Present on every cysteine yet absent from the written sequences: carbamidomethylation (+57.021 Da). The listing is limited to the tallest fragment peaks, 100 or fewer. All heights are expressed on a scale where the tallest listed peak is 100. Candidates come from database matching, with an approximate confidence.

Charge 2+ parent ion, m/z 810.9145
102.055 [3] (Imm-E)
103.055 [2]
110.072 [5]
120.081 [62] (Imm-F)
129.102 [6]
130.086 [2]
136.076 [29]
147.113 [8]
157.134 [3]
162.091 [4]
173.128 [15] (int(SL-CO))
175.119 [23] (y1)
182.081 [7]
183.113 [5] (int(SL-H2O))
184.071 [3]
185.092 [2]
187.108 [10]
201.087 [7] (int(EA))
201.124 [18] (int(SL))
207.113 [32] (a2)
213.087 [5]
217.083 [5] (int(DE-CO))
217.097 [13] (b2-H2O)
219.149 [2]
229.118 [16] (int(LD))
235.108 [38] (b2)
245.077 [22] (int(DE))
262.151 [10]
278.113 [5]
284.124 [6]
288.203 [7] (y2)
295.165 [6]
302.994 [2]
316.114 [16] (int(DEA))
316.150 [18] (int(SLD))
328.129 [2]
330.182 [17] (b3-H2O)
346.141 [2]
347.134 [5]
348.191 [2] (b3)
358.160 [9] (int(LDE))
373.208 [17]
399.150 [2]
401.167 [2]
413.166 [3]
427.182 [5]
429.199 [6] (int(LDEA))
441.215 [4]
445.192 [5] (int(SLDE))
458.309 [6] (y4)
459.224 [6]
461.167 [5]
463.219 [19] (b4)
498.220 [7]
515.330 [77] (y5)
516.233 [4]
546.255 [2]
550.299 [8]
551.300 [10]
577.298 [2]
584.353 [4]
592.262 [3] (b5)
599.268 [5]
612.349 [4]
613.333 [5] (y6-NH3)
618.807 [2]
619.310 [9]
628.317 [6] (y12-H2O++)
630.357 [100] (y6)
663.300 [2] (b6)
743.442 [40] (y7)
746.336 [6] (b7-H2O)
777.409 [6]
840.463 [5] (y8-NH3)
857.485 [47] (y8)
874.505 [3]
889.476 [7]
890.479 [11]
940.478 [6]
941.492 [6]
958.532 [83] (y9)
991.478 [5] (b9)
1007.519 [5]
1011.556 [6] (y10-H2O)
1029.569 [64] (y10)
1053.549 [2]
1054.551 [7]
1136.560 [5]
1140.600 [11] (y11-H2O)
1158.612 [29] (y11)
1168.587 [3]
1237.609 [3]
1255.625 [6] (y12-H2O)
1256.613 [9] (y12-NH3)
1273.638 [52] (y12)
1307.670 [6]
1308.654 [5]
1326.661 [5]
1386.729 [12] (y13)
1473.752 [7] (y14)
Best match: FSLDEATNLN(deam)GGLLR, probability 99%
Mods: deamidation on N10 | Calculated monoisotopic mass: 1619.8155 Da | Error: -0.6 ppm | Explained intensity: 75% | Protein: Inter-alpha-trypsin inhibitor heavy chain H1 (ITIH1, P19827) | Neutral mass: 1619.814 Da

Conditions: This sample is of Homo sapiens origin. Sample conditions: extract: depleted plasma, basic reversed-phase peptide fraction; fraction: 1. MS2 fragmentation method: HCD.